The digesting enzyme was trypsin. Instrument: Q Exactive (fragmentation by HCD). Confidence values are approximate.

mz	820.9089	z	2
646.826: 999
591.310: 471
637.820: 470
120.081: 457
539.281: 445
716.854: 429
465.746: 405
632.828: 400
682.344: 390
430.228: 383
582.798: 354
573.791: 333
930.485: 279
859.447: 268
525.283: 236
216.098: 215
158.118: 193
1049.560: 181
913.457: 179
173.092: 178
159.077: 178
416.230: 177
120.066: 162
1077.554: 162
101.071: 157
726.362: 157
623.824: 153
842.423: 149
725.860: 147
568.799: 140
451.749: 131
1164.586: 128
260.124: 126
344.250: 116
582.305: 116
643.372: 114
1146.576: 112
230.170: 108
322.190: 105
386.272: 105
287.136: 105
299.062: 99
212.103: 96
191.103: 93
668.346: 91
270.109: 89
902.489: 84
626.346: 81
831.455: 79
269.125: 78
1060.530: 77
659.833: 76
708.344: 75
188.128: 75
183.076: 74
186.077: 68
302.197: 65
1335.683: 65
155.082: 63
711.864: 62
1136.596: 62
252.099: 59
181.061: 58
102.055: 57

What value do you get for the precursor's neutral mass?
Result 1639.803 Da; calc: (m/z − 1.00728) × 2.

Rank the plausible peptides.
1. [TMT6plex]-RQESEAFSQASAT (prob. 99%)

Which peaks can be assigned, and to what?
{"120.066": "y1", "191.103": "y2", "386.272": "b1", "643.372": "b3", "859.447": "b5", "930.485": "b6", "465.746": "b6^2", "1077.554": "b7", "539.281": "b7^2", "1164.586": "b8", "582.798": "b8^2", "646.826": "b9^2", "682.344": "b10^2", "725.860": "b11^2", "102.055": "y1-H2O", "173.092": "y2-H2O", "260.124": "y3-H2O", "626.346": "b3-NH3", "842.423": "b5-NH3", "913.457": "b6-NH3", "1060.530": "b7-NH3", "1146.576": "b8-H2O", "573.791": "b8-H2O^2", "637.820": "b9-H2O^2", "716.854": "b11-H2O^2", "831.455": "a5", "902.489": "a6", "1049.560": "a7", "1136.596": "a8", "159.077": "internal AS", "216.098": "internal SQ", "269.125": "internal SQA-H2O", "287.136": "internal SQA", "101.071": "imm Q", "120.081": "imm F", "230.170": "whole tag", "726.362": "b11^2 iso1"}

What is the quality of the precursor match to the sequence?
Theoretical m/z = 820.9075, thus error = +1.7 ppm.

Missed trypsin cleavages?
It contains 1, located after R1.